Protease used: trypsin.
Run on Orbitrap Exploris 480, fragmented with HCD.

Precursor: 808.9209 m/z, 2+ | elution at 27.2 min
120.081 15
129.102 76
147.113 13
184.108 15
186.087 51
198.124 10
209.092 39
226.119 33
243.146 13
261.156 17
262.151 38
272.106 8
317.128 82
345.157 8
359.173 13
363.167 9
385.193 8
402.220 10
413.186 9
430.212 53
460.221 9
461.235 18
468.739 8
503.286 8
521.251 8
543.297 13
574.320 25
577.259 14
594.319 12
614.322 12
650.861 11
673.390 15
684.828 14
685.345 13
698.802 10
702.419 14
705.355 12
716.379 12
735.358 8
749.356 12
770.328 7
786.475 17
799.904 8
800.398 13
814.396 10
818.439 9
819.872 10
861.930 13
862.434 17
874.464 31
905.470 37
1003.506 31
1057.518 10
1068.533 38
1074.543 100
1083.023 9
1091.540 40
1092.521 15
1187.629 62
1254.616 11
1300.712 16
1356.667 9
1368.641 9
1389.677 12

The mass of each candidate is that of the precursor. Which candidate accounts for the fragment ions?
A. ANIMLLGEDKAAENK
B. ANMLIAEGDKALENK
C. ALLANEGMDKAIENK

Chosen: B (ANMLIAEGDKALENK). Matched b and y ions stand at 12 for A, 18 for B and 8 for C.

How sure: 0.99
Ions assigned:
129.102: y1-H2O
147.113: y1
186.087: b2
243.146: y2-H2O
261.156: y2
317.128: b3
359.173: internal NML
402.220: a4
413.186: b4-NH3
430.212: b4
503.286: y4
543.297: b5
574.320: y5
594.319: y11²⁺
650.861: y12²⁺
702.419: y6
716.379: y13²⁺
800.398: b8
874.464: y8
1003.506: y9
1057.518: y10-NH3
1074.543: y10
1187.629: y11
1300.712: y12
Likely also present: FTNWYSLKAEDSR (2+, m/z 808.89): y2 262.151, b3 363.167, y5 577.259, y6 705.355, y7 818.439, y8 905.470, y9 1068.533, y10 1254.616